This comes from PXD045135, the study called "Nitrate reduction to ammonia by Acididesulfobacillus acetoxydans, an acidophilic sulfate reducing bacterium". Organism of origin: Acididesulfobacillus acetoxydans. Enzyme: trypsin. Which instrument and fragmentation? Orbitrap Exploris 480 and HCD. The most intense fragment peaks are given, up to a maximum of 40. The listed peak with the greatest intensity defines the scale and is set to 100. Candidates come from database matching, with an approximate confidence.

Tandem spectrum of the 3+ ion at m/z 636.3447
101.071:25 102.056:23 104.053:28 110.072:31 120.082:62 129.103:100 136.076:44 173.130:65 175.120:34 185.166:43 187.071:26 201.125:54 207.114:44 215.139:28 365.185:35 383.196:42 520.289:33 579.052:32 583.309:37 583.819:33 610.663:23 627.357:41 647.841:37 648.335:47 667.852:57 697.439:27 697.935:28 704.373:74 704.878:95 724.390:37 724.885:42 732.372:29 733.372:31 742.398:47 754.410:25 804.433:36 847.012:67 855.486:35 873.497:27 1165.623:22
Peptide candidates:
  EGLTVLEYFISSHGARK (90%)
Calculated mass: 1905.9949 Da
Bonds covered: 7 of 16
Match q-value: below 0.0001
Protein match: DNA-directed RNA polymerase subunit beta' (rpoC, A0A8S0WLQ8)
Position in protein: 736-752
Taxon: Acididesulfobacillus acetoxydans
Neutral mass: 1906.012 Da
Fragment matches:
| m/z | ion |
|---|---|
| 855.49 | y8+ |
| 583.31 | y10++ +YF |
| 647.84 | y11++ +E |
| 704.37 | y12++ +L |
| 804.43 | y14++ +TV |
| 187.07 | b2+ +EG |
| 742.40 | b7+ |
| 1165.62 | b10+ +YFI |
| 129.10 | y1-H2O+ |
| 383.20 | b4-H2O+ |
| 724.39 | b7-H2O+ |
| 102.06 | a1+ |
| 110.07 | immonium H |
| 120.08 | immonium F |
| 136.08 | immonium Y |
| 704.88 | y12++ 13C |